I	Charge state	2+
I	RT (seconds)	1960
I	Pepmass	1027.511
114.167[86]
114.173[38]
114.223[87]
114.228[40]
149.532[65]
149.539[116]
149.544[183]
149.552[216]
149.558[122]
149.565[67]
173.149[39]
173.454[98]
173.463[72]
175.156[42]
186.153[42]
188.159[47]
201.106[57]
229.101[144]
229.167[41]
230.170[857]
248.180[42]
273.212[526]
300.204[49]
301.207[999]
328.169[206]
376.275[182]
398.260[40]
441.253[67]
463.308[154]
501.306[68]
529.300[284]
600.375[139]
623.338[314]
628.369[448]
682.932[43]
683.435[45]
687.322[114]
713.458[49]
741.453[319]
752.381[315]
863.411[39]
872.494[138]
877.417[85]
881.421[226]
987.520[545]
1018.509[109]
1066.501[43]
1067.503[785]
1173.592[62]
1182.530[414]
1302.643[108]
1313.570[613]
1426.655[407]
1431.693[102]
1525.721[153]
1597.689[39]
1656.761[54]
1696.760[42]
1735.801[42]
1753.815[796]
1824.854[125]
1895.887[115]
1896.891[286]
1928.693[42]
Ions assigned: 201.106 -> internal PM-CO, 229.101 -> internal PM, 230.170 -> cleaved tag, 273.212 -> a_1, 301.207 -> b_1, 328.169 -> internal PMV, 376.275 -> y_1, 398.260 -> b_2, 441.253 -> internal PMVI, 463.308 -> y_2, 501.306 -> a_3, 529.300 -> b_3, 600.375 -> a_4, 623.338 -> y_3, 628.369 -> b_4, 687.322 -> internal PMVIMD, 713.458 -> a_5, 741.453 -> b_5, 752.381 -> y_4, 863.411 -> y_5-H2O, 872.494 -> b_6, 877.417 -> y_12²⁺, 881.421 -> y_5, 987.520 -> b_7, 1018.509 -> precursor-H2O²⁺, 1067.503 -> y_6, 1173.592 -> b_8, 1182.530 -> y_7, 1302.643 -> b_9, 1313.570 -> y_8, 1426.655 -> y_9, 1431.693 -> b_10, 1525.721 -> y_10, 1656.761 -> y_11, 1735.801 -> y_12-H2O, 1753.815 -> y_12
ID: [TMT6plex]-APMVIMDWEEC[Carbamidomethyl]SK[TMT6plex] (very high, 99%)
Elemental formula: C84[13C]8H146N18[15N]2O26S3
Monoisotopic mass: 2053.0088 Da
Bonds covered: 12 of 12
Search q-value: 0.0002
Species: Homo sapiens
Neutral mass: 2053.007 Da
Stretches of unproven order: none

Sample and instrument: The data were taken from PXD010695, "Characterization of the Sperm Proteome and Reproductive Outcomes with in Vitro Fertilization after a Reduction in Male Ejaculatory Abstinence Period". Sample origin: Homo sapiens. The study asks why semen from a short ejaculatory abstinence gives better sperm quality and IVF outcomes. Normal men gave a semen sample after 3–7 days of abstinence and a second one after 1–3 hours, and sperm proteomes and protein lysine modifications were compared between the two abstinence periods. Sample conditions: material: sperm from semen; clinical group: normal. The proteins were cleaved with trypsin. The fragmentation method was HCD, and the measurements were made on Orbitrap Fusion.